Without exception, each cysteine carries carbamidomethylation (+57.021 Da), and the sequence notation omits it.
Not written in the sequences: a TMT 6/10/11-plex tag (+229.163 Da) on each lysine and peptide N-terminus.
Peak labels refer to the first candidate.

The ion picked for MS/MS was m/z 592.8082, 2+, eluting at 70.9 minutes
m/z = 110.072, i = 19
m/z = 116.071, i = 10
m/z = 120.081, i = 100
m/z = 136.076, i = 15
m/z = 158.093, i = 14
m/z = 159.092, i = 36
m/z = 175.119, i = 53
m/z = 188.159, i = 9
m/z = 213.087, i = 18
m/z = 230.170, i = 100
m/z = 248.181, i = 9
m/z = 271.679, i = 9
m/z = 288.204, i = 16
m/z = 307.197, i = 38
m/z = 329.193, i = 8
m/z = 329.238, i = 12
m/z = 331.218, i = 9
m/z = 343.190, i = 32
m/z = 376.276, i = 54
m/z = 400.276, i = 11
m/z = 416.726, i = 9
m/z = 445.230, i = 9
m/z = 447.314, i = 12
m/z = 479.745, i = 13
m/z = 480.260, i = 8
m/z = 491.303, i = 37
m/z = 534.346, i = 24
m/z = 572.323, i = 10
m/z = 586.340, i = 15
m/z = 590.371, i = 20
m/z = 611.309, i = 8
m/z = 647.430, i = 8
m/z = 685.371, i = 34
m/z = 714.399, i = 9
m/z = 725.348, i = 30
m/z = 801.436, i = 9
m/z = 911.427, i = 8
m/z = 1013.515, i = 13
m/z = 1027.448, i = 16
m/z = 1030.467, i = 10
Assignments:
175.119,y1
480.260,b2
611.309,b3
725.348,b4
911.427,b5
158.093,y1-NH3
136.076,Imm-Y
159.092,Imm-W
230.170,cleaved tag
Sequence: YSMNWVR (0.98)
Mods: only the fixed ones
Molecular formula: C51[13C]4H82N13[15N]O13S
Intensity explained: 31%
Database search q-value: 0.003
Neutral mass: 1183.602 Da
Stretches of unproven order: Y1-S2

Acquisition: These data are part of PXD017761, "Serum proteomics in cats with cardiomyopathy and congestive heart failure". Species sampled: Felis catus. Conditions of this sample: material: serum. The proteins were cleaved with trypsin. Spectra from Q Exactive.